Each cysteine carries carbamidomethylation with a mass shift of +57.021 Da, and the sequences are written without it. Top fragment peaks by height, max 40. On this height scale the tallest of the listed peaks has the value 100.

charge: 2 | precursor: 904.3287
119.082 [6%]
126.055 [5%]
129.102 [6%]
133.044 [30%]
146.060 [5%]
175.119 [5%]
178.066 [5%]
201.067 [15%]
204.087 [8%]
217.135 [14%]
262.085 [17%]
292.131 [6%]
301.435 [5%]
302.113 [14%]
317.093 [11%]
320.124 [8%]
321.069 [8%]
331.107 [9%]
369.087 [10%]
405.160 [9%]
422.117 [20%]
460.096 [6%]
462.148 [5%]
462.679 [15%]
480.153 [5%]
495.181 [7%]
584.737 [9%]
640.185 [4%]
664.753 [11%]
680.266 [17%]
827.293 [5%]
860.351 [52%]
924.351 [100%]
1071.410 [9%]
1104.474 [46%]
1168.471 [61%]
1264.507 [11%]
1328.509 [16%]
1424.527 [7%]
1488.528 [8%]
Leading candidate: W[Dioxidation]TCCPFPM[Oxidation]GQCCR
Conf.: fairly confident, 85%
Modified residues: dioxidation on W1 and oxidation on M8; Formula: C72H106N22O23S5; Monoisotopic mass: 1806.6405 Da; Explained intensity: 83%; Bond coverage: 9 of 12; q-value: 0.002; Observed mass: 1806.643 Da; Order not fixed by the main ion series: W1-T2, G9-Q10
Labelled peaks:
119.082 [6%] "unknown"
126.055 [5%] "unknown"
129.102 [6%] "unknown"
133.044 [30%] "imm C(cam)"
146.060 [5%] "unknown"
175.119 [5%] "y1"
178.066 [5%] "unknown"
201.067 [15%] "unknown"
204.087 [8%] "unknown"
217.135 [14%] "unknown"
262.085 [17%] "internal-TC"
292.131 [6%] "a2"
301.435 [5%] "unknown"
302.113 [14%] "b2-H2O"
317.093 [11%] "unknown"
320.124 [8%] "b2"
321.069 [8%] "internal-CC"
331.107 [9%] "unknown"
369.087 [10%] "unknown"
405.160 [9%] "internal-CPF"
422.117 [20%] "internal-TCC"
460.096 [6%] "unknown"
462.148 [5%] "b3-H2O"
462.679 [15%] "y7(2+)"
480.153 [5%] "b3"
495.181 [7%] "y3"
584.737 [9%] "y9(2+)"
640.185 [4%] "b4"
664.753 [11%] "y10(2+)"
680.266 [17%] "y5"
827.293 [5%] "y6"
860.351 [52%] "y7-CH4SO"
924.351 [100%] "y7"
1071.410 [9%] "y8"
1104.474 [46%] "y9-CH4SO"
1168.471 [61%] "y9"
1264.507 [11%] "y10-CH4SO"
1328.509 [16%] "y10"
1424.527 [7%] "y11-CH4SO"
1488.528 [8%] "y11"

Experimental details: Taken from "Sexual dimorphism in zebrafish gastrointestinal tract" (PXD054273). Sampled organism(s): Danio rerio. Conditions of this sample: material: gastrointestinal tract. The enzyme used for digestion was trypsin. How were the spectra acquired? On Q Exactive HF, using HCD.